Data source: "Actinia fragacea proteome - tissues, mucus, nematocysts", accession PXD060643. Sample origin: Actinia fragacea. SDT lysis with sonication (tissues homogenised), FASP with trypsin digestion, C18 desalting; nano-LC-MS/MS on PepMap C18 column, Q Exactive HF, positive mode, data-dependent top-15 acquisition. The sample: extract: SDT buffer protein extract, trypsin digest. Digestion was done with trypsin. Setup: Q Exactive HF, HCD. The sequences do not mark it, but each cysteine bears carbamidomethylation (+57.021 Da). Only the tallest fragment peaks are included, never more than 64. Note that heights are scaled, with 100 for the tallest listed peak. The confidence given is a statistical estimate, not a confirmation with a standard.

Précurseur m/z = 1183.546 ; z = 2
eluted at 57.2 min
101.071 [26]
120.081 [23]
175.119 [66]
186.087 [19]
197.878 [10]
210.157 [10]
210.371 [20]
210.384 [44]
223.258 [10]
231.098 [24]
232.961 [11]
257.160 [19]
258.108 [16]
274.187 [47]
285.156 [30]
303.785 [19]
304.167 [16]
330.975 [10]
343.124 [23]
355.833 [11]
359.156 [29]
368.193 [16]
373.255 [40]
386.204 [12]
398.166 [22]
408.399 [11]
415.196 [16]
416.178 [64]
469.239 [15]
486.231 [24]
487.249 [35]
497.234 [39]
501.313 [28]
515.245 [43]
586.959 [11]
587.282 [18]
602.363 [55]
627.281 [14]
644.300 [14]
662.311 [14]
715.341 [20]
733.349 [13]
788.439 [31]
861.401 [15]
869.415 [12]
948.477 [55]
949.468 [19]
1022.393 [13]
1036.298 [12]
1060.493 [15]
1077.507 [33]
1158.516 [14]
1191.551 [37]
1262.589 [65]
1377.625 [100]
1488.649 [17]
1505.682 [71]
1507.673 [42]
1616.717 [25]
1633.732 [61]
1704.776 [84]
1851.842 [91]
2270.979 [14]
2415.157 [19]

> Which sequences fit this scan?
#1 TEQGVFAQQDANECWTQVVR (prob. 99%)

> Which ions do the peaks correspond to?
y1 at 175.119; y2 at 274.187; y3 at 373.255; y4 at 501.313; y5 at 602.363; y6 at 788.439; y7 at 948.477; y8 at 1077.507; y9 at 1191.551; y10 at 1262.589; y11 at 1377.625; y12 at 1505.682; y13 at 1633.732; y14 at 1704.776; y15 at 1851.842; b2 at 231.098; b3 at 359.156; b4 at 416.178; b5 at 515.245; b6 at 662.311; b7 at 733.349; b8 at 861.401; y2-NH3 at 257.160; y8-NH3 at 1060.493; y12-NH3 at 1488.649; y13-NH3 at 1616.717; b4-H2O at 398.166; b5-H2O at 497.234; b6-H2O at 644.300; b7-H2O at 715.341; b11-NH3 at 1158.516; a5 at 487.249; int. QG at 186.087; int. EQ at 258.108; int. QGV at 285.156; int. GVF at 304.167; Imm-Q at 101.071; Imm-F at 120.081